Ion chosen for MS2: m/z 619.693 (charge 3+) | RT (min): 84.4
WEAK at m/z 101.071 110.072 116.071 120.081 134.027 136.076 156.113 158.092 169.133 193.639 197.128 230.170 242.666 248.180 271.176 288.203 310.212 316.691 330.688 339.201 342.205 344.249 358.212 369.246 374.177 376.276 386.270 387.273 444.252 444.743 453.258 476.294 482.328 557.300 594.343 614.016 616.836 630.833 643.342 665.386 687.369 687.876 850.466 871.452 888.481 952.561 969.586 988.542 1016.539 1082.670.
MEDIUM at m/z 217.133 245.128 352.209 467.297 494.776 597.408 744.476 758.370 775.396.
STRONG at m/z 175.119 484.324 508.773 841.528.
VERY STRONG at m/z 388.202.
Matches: no reliable match
Measured neutral mass: 1856.057 Da

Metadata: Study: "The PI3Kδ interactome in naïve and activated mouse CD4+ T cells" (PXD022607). The sample derives from Mus musculus. Recorded for this sample: material: CD4+ T cell blasts; extract: streptavidin affinity purification; mixed: p110δ-AviTag vs control pull-down, unstimulated vs TCR-stimulated. Enzymatic digestion was performed using trypsin. Fragmentation by HCD; spectra measured on Q Exactive Plus.